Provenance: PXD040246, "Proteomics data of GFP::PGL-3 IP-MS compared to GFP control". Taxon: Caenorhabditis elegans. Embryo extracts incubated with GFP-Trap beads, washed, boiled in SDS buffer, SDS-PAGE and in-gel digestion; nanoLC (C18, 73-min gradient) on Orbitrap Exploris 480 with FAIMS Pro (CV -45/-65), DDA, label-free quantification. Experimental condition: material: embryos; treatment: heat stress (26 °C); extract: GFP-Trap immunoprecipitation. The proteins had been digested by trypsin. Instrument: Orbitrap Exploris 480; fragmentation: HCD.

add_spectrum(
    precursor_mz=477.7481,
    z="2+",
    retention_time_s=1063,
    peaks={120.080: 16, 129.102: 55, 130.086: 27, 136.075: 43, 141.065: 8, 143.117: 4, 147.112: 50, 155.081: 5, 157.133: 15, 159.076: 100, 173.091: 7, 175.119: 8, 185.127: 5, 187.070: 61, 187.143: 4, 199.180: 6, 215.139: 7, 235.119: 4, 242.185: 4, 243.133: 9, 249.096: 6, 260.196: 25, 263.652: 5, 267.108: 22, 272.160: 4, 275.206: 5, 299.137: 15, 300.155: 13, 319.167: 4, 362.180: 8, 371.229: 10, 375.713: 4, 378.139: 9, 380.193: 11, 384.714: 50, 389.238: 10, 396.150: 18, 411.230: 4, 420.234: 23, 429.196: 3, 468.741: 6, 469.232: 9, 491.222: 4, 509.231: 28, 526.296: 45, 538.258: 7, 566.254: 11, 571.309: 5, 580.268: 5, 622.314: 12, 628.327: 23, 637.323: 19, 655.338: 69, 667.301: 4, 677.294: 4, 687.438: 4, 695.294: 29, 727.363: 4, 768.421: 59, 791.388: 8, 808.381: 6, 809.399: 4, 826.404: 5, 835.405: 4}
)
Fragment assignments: 147.112 is y1 +K; 260.196 is y2 +L; 389.238 is y3 +E; 526.296 is y4 +H; 263.652 is y4++; 655.338 is y5 +E; 768.421 is y6 +L; 384.714 is y6++; 420.234 is y7++ +A; 187.070 is b2 +DA; 300.155 is b3 +L; 429.196 is b4 +E; 566.254 is b5 +H; 695.294 is b6 +E; 808.381 is b7 +L; 129.102 is y1-H2O; 130.086 is y1-NH3; 242.185 is y2-H2O; 371.229 is y3-H2O; 637.323 is y5-H2O; 319.167 is y5-H2O++; 375.713 is y6-H2O++; 411.230 is y7-H2O++; 159.076 is a2; 272.160 is a3; 538.258 is a5; 667.301 is a6; 468.741 is parent-H2O++; 469.232 is parent-NH3++; 157.133 is internal AL-CO; 185.127 is internal AL; 215.139 is internal LE-CO; 243.133 is internal LE; 249.096 is internal EH-H2O; 267.108 is internal EH; 362.180 is internal LEH-H2O; 378.139 is internal EHE-H2O; 380.193 is internal LEH; 396.150 is internal EHE; 509.231 is internal LEHE
Sequence: DALEHELK
Conf.: 99%
Mods: none
Formula: C41H67N11O15
Explained intensity: 81%
Bond coverage: 7 of 7
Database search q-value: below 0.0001
From protein: Spindle-defective protein 5 (spd-5, P91349)
Location: 1018-1025
Species: Caenorhabditis elegans
Precursor neutral mass: 953.482 Da